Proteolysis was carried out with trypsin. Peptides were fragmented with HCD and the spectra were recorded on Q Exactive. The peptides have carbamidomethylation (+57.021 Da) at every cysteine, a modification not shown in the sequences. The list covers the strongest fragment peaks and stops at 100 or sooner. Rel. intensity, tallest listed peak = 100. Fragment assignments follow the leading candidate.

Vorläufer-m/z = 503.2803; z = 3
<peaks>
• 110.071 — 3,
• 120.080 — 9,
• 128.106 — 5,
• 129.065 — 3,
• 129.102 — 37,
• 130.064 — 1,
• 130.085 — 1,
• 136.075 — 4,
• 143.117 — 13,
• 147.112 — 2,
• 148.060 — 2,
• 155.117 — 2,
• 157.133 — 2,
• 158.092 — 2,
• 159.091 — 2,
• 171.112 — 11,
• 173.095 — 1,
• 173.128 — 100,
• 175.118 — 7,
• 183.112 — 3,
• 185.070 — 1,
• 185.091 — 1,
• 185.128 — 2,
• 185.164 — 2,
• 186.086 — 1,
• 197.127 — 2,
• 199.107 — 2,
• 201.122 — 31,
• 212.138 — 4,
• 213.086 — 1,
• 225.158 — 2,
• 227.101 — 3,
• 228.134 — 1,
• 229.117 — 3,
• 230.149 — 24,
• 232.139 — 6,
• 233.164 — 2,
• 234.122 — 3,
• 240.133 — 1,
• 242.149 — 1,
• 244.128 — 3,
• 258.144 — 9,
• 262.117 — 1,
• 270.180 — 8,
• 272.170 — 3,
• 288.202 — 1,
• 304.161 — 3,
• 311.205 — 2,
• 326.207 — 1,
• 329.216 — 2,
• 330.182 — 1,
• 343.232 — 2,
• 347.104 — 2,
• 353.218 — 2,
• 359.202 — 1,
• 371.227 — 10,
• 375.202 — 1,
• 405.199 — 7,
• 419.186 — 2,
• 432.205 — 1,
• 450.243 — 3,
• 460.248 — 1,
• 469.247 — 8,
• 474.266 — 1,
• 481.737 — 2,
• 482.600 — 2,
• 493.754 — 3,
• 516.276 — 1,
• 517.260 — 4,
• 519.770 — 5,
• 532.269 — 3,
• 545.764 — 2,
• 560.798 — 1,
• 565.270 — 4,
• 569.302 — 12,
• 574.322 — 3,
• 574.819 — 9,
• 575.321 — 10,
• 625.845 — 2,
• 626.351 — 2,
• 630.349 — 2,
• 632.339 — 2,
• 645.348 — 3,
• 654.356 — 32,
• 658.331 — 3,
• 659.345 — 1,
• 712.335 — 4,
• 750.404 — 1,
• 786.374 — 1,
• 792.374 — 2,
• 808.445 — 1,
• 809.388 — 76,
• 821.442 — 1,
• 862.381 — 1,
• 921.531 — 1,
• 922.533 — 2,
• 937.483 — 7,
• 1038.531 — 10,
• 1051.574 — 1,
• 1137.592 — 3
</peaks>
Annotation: y1 = 175.118, y2 = 232.139, y5 = 565.270, y6 = 712.335, y7 = 809.388, y7^2 = 405.199, y8 = 937.483, y8^2 = 469.247, y9 = 1038.531, y9^2 = 519.770, y10 = 1137.592, y10^2 = 569.302, y11^2 = 625.845, y12^2 = 654.356, b2 = 201.122, b3 = 258.144, b4 = 371.227, b11^2 = 574.322, y1-NH3 = 158.092, y12-H2O^2 = 645.348, b2-H2O = 183.112, b3-H2O = 240.133, b4-H2O = 353.218, a2 = 173.128, a3 = 230.149, a4 = 343.232, GI-CO internal = 143.117, GI internal = 171.112, VGI internal = 270.180, VTK-H2O internal = 311.205, VTK internal = 329.216, TKPF internal = 474.266, imm. F = 120.080, y11^2 M+1 = 626.351
Peptide call: TVGIVTKPFGFEGR
Match confidence: 99%
Could also be: none
Calculated monoisotopic mass: 1506.8195 Da
Precursor error: -0.3 ppm
Explained intensity: 70%
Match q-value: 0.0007
Specificity: one end was not made by the enzyme
Order taken from the database: T1-V2, G10-F11